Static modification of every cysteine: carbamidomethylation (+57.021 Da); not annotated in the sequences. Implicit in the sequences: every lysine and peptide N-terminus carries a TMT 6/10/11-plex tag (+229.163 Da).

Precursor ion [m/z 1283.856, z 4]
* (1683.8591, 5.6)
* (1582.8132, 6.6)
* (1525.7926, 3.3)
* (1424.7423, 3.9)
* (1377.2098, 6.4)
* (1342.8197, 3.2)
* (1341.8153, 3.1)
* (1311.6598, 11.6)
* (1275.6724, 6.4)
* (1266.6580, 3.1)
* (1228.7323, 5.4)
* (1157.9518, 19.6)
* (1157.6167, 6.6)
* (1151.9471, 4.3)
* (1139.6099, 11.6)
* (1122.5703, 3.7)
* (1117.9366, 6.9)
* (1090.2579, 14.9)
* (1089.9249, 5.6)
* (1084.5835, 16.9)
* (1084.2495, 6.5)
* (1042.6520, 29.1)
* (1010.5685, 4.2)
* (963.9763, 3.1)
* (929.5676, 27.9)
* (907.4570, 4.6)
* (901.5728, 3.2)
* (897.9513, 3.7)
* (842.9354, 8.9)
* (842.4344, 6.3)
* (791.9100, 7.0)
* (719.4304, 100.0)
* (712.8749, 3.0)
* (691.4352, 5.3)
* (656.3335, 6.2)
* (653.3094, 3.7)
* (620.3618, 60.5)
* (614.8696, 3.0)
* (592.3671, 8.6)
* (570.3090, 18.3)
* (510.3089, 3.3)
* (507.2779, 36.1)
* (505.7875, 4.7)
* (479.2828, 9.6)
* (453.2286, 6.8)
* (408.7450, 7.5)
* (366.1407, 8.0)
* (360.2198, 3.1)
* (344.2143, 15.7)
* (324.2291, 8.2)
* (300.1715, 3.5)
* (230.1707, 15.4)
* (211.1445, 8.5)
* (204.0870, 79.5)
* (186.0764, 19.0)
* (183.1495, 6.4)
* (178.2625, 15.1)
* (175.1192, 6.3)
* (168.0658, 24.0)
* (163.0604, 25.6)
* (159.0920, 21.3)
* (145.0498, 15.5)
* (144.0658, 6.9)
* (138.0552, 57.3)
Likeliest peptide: NYIVPILWLN[+1864.6342]ETGTIGDEKAEMFR (0.90)
Chemical formula: C214[13C]8H353N35[15N]2O97S; Theoretical neutral mass: 5131.3757 Da; Order not shown by the fragments: P5-I6, N10-E11, G16-D17, A20-E21, M22-F23
Fragment ions: b4 (719.4304) | HexNAc oxonium (204.0870) | b3 (620.3618) | HexNAc fragment oxonium (138.0552) | b2 (507.2779) | b7 (1042.6520) | b6 (929.5676) | HexNAc-2H2O oxonium (168.0658) | imm. W (159.0920) | Y1^3 M+1 (1157.9518) | HexNAc-H2O oxonium (186.0764) | y7^2 (570.3090) | b1 (344.2143) | cleaved tag (230.1707) | Y0^3 M+1 (1090.2579) | y7 (1139.6099) | y9 (1311.6598) | a2 (479.2828) | y13^2 M+1 (842.9354) | a3 (592.3671) | internal PI (211.1445) | internal PIL (324.2291) | HexHexNAc oxonium (366.1407) | y12^2 (791.9100) | HexNAc fragment oxonium (144.0658) | y3 (453.2286) | Y1^3 (1157.6167) | y12 (1582.8132) | internal PI-CO (183.1495) | y1 (175.1192) | y13^2 (842.4344) | y9^2 (656.3335) | y13 (1683.8591) | Y0^3 (1089.9249) | b8 (1228.7323) | a4 (691.4352) | y6^2 (505.7875) | y6 (1010.5685) | y10 (1424.7423) | y5 (653.3094) | y14-H2O^2 (897.9513) | internal LW (300.1715) | y11 (1525.7926) | internal PILW (510.3089) | b9 M+1 (1342.8197) | a6 (901.5728) | b9 (1341.8153) | y15^2 (963.9763) | y20-NH3^2 (1266.6580) | y10^2 (712.8749)

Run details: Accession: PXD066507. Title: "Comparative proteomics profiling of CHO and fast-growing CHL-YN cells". Material from Cricetulus griseus was analysed. Experimental condition: tmt channels: CHO-K1-IgG cells, CHL-YN-IgG cells, lung tissue (triplicates); fraction: 24. Enzymatic digestion was performed using trypsin. Precursors were fragmented using HCD; instrument: Orbitrap Fusion Lumos.